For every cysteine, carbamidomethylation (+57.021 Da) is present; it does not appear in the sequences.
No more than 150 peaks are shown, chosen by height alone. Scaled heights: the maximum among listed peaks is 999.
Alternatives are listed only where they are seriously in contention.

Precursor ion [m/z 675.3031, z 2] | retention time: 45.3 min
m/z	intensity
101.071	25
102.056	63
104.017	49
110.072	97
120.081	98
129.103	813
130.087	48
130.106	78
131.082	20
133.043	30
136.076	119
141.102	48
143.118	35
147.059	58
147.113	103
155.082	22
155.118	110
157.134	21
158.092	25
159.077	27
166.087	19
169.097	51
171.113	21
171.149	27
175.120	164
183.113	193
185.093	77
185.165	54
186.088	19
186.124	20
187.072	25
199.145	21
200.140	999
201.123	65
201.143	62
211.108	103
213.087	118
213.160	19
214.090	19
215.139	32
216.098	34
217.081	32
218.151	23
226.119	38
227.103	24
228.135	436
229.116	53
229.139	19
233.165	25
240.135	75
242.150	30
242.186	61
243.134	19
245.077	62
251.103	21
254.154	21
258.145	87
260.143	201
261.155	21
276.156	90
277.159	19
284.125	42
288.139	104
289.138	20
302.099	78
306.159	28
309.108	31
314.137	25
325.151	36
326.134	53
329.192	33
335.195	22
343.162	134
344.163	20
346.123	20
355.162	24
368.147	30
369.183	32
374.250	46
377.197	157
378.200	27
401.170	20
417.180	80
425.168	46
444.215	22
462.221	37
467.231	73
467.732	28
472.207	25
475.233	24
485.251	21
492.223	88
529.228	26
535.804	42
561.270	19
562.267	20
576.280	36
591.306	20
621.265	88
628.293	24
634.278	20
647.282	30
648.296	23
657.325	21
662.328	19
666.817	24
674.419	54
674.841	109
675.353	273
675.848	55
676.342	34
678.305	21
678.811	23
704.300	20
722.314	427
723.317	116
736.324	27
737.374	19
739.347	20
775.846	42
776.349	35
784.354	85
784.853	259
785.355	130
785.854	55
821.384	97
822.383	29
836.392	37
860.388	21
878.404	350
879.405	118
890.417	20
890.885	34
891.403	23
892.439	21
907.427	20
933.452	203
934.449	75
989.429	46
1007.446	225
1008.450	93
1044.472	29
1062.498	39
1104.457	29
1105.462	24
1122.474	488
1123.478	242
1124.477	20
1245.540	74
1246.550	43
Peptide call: NLDEGVTEDAMR (0.99)
Modifications: none
Molecular formula: C53H88N16O23S
Calculated monoisotopic mass: 1348.5929 Da
Matched intensity: 50%
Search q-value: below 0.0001
Source protein: Polyadenylate-binding protein (PABP, D8LTD5)
Order not shown by the fragments: N1-L2
What each peak is: 102.056: imm E; 158.092: y1-NH3; 159.077: int. EG-CO; 175.120: y1; 183.113: int. VT-H2O; 187.072: int. EG; 200.140: a2; 201.123: int. VT; 201.143: a2+i; 211.108: b2-NH3; 217.081: int. DE-CO; 228.135: b2; 229.116: int. LD; 229.139: b2+i; 240.135: int. GVT-H2O; 245.077: int. DE; 258.145: int. GVT; 302.099: int. DEG; 306.159: y2; 325.151: b3-H2O; 326.134: b3-NH3; 343.162: b3; 344.163: b3+i; 346.123: int. TED; 377.197: y3; 378.200: y3+i; 401.170: int. DEGV; 472.207: b4; 492.223: y4; 529.228: b5; 621.265: y5; 628.293: b6; 704.300: y6-H2O; 722.314: y6; 723.317: y6+i; 821.384: y7; 822.383: y7+i; 860.388: y8-H2O; 878.404: y8; 879.405: y8+i; 989.429: y9-H2O; 1007.446: y9; 1008.450: y9+i; 1104.457: y10-H2O; 1105.462: y10-H2O+i; 1122.474: y10; 1123.478: y10+i; 1124.477: y10+2i

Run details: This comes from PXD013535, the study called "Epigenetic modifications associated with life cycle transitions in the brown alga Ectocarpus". Organism: Ectocarpus siliculosus. Conditions of this sample: strain: Ec32; material: histones from isolated nuclei; extract: acid-extracted histones, SDS-PAGE gel band, protease digest. The enzyme used for digestion was trypsin. Instrument: Q Exactive HF-X; fragmentation: HCD.